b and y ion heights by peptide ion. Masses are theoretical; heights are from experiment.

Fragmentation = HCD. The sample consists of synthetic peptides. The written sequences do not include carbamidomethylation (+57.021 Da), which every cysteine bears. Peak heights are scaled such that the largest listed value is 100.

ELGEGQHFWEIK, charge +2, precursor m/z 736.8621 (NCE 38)
147.113 100.0 y1, 243.134 15.0 b2
260.197 72.0 y2, 300.155 9.0 b3
389.239 15.0 y3, 430.227 6.0 y6^2+
522.767 4.0 y8^2+, 575.319 34.0 y4
614.278 2.0 b6, 615.799 3.0 y10^2+
672.341 3.0 y11^2+, 722.387 24.0 y5
751.337 16.0 b7, 859.446 19.0 y6
898.405 16.0 b8, 1044.526 10.0 y8
1084.485 14.0 b9, 1173.569 2.0 y9
1213.527 10.0 b10, 1230.590 12.0 y10

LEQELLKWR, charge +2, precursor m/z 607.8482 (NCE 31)
175.119 25.0 y1, 243.134 44.0 b2
361.198 36.0 y2, 371.193 26.0 b3
422.756 4.0 y6^2+, 486.785 47.0 y7^2+
489.293 53.0 y3, 500.235 22.0 b4
551.306 45.0 y8^2+, 602.377 65.0 y4
613.319 12.0 b5, 715.461 61.0 y5
726.403 3.0 b6, 844.504 70.0 y6
972.562 100.0 y7, 1040.578 4.0 b8
1101.605 17.0 y8

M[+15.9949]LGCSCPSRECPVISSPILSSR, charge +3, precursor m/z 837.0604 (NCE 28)
175.119 6.0 y1, 261.127 22.0 b2
318.148 7.0 b3, 462.267 4.0 y4
478.179 4.0 b4, 578.340 6.0 y11^2+
658.356 4.0 y12^2+, 672.404 29.0 y6
677.754 13.0 b11^2+, 726.280 5.0 b12^2+
759.436 17.0 y7, 775.815 12.0 b13^2+
800.927 4.0 y14^2+, 832.357 4.0 b14^2+
846.468 62.0 y8, 892.970 40.0 y16^2+
959.552 45.0 y9, 972.985 19.0 y17^2+
1016.501 35.0 y18^2+, 1058.620 5.0 y10
1096.516 23.0 y19^2+, 1125.027 100.0 y20^2+
1155.673 24.0 y11, 1181.569 14.0 y21^2+
1354.501 13.0 b11

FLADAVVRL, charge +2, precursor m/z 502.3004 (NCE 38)
261.160 32.0 b2, 288.203 7.0 y2
332.197 2.0 b3, 387.271 11.0 y3
486.340 12.0 y4, 557.377 69.0 y5
672.404 34.0 y6, 743.441 100.0 y7
856.525 12.0 y8